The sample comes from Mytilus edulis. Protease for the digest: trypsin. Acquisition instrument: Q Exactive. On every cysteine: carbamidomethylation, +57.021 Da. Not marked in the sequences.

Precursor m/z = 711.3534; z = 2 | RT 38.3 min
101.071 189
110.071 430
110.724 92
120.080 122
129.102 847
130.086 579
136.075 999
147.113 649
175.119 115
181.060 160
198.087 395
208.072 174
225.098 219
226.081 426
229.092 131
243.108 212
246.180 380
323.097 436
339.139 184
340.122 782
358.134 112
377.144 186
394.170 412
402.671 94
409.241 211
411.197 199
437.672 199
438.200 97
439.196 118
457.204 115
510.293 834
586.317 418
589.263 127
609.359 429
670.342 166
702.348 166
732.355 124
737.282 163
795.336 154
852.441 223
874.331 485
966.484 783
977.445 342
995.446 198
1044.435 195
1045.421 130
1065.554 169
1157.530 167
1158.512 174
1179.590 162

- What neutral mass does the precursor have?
  1420.692 Da, the result of (m/z minus 1.00728) times 2.

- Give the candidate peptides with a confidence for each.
  * QNNVNNEVTYVK	99%

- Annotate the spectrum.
  101.071 is a1, 129.102 is y1-H2O, 130.086 is y1-NH3, 136.075 is immonium Y, 147.113 is y1, 225.098 is b2-H2O, 226.081 is b2-NH3, 229.092 is internal NN, 243.108 is b2, 246.180 is y2, 339.139 is b3-H2O, 340.122 is b3-NH3, 358.134 is internal NNE, 409.241 is y3, 439.196 is b4-NH3, 457.204 is internal VNNE, 510.293 is y4, 609.359 is y5, 702.348 is parent-H2O^2, 795.336 is b7-H2O, 852.441 is y7, 966.484 is y8, 995.446 is b9-H2O, 1065.554 is y9, 1158.512 is b10-H2O, 1179.590 is y10

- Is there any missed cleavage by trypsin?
  No site was missed.

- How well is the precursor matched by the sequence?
  -1.7 ppm, based on a calculated m/z of 711.3546.

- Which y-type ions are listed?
  y1, y2, y3, y4, y5, y7, y8, y9 and y10.